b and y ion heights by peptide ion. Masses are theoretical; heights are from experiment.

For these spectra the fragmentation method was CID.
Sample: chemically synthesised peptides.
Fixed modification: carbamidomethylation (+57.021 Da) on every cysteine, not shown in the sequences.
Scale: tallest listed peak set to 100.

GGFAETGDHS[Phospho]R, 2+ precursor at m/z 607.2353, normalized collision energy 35
175.119 (20%) y1
262.119 (21%) b3
326.116 (7%) y5++
333.156 (22%) b4
342.117 (14%) y2
376.640 (5%) y6++
436.680 (14%) b9++
441.161 (8%) y7++
462.198 (26%) b5
476.680 (54%) y8++
479.176 (61%) y3
520.180 (41%) b10++
550.214 (89%) y9++
563.246 (39%) b6
578.725 (100%) y10++
594.203 (34%) y4
620.267 (9%) b7
651.225 (49%) y5
735.294 (33%) b8
752.272 (45%) y6
872.353 (23%) b9
881.315 (21%) y7
952.352 (19%) y8
1039.352 (24%) b10
1099.420 (1%) y9

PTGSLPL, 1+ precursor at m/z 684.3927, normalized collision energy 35
229.155 (9%) y2
256.129 (6%) b3
342.239 (4%) y3
343.161 (11%) b4
429.271 (1%) y4
456.245 (100%) b5
486.292 (1%) y5
553.298 (7%) b6
587.340 (2%) y6

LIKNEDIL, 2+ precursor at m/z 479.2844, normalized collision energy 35
227.175 (27%) b2
235.160 (8%) b4++
245.186 (6%) y2
355.270 (2%) b3
357.195 (10%) b6++
360.213 (2%) y3
366.200 (2%) y6++
413.737 (51%) b7++
422.742 (2%) y7++
598.356 (7%) b5
603.298 (3%) y5
713.383 (44%) b6
731.393 (100%) y6
826.467 (69%) b7
844.477 (5%) y7